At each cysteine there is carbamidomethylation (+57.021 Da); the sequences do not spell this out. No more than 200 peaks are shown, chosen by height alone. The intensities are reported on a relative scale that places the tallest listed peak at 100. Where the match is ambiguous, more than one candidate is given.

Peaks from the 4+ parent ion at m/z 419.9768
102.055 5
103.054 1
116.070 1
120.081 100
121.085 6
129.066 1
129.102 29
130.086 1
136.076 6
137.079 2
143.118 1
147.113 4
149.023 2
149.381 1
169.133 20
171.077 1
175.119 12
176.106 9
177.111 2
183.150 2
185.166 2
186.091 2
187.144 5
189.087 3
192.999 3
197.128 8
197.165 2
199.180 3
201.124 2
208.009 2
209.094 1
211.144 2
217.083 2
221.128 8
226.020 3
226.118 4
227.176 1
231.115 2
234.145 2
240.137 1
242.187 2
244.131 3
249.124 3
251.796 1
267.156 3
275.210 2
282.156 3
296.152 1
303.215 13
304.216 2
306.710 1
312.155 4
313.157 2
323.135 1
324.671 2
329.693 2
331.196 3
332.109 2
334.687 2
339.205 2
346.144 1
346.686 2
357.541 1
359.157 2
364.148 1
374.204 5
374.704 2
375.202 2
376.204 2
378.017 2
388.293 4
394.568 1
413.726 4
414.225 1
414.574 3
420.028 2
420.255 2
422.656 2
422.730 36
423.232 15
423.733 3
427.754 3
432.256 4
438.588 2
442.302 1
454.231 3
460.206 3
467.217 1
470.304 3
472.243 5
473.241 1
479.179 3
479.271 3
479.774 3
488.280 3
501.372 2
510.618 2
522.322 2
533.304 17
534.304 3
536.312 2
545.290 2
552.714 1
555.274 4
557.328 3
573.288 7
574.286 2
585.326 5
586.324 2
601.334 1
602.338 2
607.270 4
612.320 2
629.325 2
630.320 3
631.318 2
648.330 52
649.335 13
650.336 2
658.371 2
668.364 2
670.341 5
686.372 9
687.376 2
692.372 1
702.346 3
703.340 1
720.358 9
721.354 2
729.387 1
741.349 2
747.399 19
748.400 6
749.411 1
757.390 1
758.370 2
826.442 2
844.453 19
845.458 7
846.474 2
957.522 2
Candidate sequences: {"FTDDKLIPVDTEKR": "secure, 99%"}
Chemical formula: C74H121N19O25
Mass error: -0.0 ppm
Protein: Cytochrome c oxidase assembly protein COX11, mitochondrial (COX11, P19516)
Position in protein: 127-140
Precursor neutral mass: 1675.878 Da
Stretches of unproven order: none
Fragment ions:
120.081: imm(F)
648.330: y5
422.730: y7^2
169.133: internal PV-CO
747.399: y6
844.453: y7
533.304: y4
423.232: y7^2 13C
649.335: y5 13C
303.215: y2
175.119: y1
720.358: b6
197.128: internal PV
221.128: a2
845.458: y7 13C
748.400: y6 13C
121.085: imm(F) 13C
374.204: y6^2
102.055: imm(E)
670.341: internal PVDTEK
472.243: internal DDKL
312.155: internal PVD
607.270: b5
413.726: y7-H2O^2
432.256: y3
267.156: y4^2
534.304: y4 13C
702.346: b6-H2O
630.320: y5-H2O
199.180: internal LI-CO
423.733: y7^2 13C2
460.206: internal TDDK
244.131: internal DK
479.179: b4
282.156: y7^3
189.087: internal TD-CO
479.774: y8^2 13C
479.271: y8^2
249.124: b2
826.442: y7-H2O
631.318: y5-H2O 13C
183.150: internal IP-CO
217.083: internal TD
359.157: internal DDK
650.336: y5 13C2
510.618: y13^3
231.115: b2-H2O
313.157: internal PVD 13C
374.704: y6^2 13C
324.671: y5^2
332.109: internal TDD
438.588: y11^3
242.187: internal KL
304.216: y2 13C
211.144: internal IP
357.541: y9^3
749.411: y6 13C2
227.176: internal LI
364.148: b3
729.387: y6-H2O
346.144: b3-H2O
414.225: y7-H2O^2 13C

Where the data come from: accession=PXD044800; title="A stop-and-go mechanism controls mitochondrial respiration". Sample organism: Saccharomyces cerevisiae. Recorded for this sample: material: mitochondria. Proteolysis was carried out with trypsin. Instrument of acquisition: Orbitrap Exploris 480.